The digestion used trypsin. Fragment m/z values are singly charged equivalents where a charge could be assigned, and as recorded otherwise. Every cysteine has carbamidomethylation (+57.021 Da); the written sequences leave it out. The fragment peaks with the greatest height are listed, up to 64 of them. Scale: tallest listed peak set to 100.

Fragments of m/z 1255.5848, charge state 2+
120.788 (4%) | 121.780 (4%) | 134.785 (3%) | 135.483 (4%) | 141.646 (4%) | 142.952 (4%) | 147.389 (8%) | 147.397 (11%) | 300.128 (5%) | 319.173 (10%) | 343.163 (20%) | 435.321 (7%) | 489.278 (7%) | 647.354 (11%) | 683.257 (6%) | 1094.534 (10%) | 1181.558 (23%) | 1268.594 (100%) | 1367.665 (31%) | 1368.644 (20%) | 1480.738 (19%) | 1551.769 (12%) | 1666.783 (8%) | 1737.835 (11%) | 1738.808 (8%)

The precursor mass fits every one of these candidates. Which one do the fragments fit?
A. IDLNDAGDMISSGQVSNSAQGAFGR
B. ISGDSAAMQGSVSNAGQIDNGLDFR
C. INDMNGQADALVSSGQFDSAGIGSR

C, which is INDMNGQADALVSSGQFDSAGIGSR.

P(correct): 0.99
Annotated peaks:
319.173: y(3) +GSR
489.278: y(5) +GI
647.354: y(7) +SA
1094.534: y(11)
1181.558: y(12) +S
1268.594: y(13) +S
1367.665: y(14) +V
1480.738: y(15) +L
1551.769: y(16) +A
1666.783: y(17) +D
1737.835: y(18) +A
343.163: b(3) +IND